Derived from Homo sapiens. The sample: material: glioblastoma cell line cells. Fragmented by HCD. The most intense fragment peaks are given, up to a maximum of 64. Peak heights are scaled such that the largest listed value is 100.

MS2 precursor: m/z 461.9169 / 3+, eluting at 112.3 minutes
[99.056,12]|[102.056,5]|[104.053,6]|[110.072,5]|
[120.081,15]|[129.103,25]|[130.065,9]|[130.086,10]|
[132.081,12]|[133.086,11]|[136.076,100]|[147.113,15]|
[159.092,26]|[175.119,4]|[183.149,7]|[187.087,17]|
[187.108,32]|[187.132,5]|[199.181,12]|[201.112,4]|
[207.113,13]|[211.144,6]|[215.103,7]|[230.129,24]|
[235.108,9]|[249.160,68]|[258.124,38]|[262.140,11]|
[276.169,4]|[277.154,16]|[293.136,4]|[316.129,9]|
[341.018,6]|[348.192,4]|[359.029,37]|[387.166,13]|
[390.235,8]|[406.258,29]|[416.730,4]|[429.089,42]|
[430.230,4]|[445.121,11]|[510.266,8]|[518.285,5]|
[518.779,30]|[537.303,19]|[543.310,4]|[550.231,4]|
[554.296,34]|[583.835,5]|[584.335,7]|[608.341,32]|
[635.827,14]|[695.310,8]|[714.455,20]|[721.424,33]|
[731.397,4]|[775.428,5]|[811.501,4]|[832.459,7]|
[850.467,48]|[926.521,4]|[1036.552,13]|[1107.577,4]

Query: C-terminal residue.
Lysine (K).

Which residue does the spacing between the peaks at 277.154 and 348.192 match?
For a gap of 71.038, the match is alanine (A), with residue mass 71.037.

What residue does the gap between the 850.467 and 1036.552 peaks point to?
Delta = 186.085; match: tryptophan (W) (residue mass 186.079).

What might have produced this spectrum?
LYAWELAFKDK (high, 99%)

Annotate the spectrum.
- imm. Y, 136.076
- a2, 249.160
- y7, 850.467
- int(AW), 258.124
- y9^2, 554.296
- y6, 721.424
- y3-NH3^2, 187.108
- y5, 608.341
- y8^2, 518.779
- imm. W, 159.092
- y1-H2O, 129.103
- int(AW-CO), 230.129
- y4, 537.303
- b2, 277.154
- y1, 147.113
- imm. F, 120.081
- y10^2, 635.827
- y8, 1036.552
- int(YA-CO), 207.113
- int(AWE), 387.166
- y2, 262.140
- y1-NH3, 130.086
- int(YA), 235.108
- int(WE), 316.129
- y3, 390.235
- y8-NH3^2, 510.266
- y7-H2O, 832.459
- imm. E, 102.056
- int(FK), 276.169
- y7-H2O^2, 416.730
- b3, 348.192
- y9, 1107.577
- int(YAWE), 550.231

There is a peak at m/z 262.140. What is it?
The ion y2 gives the peak at m/z 262.140; it corresponds to the last 2 residues (DK), charge 1+.

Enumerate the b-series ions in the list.
b2 and b3.